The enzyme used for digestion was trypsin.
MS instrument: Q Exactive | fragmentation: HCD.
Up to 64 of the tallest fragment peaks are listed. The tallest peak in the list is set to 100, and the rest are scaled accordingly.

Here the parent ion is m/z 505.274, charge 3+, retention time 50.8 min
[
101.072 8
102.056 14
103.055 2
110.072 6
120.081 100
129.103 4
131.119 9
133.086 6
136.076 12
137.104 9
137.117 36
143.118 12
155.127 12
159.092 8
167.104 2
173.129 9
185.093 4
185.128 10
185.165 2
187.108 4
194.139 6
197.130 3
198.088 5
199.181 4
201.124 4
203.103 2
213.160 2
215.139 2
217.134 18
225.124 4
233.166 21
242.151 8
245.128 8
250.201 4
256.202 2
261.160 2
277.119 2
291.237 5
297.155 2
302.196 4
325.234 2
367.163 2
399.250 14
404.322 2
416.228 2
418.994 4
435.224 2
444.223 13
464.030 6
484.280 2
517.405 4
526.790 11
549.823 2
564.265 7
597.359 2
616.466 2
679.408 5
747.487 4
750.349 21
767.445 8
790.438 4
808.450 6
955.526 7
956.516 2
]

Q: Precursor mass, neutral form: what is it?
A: Taking the proton mass 1.00728 off the m/z and then multiplying by 3 gives 1512.800 Da.

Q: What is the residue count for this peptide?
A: A total of 13 residues.

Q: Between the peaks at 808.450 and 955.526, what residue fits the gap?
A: They sit 147.076 apart, and that matches phenylalanine (F) (residue mass 147.068).

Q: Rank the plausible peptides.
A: QSVFPFESGK[Label:13C(6)15N(2)]PFK[Label:13C(6)15N(2)]
Conf.: 99%

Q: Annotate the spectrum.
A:
101.07: a1
102.06: Imm-E
120.08: Imm-F
137.12: y1-H2O
155.13: y1
198.09: b2-H2O
297.16: b3-H2O
302.20: y2
399.25: y3
444.22: b4-H2O
526.79: y9++
679.41: y6
790.44: y7-H2O
808.45: y7
955.53: y8

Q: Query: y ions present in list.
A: y1, y2, y3, y6, y7, y8 and y9.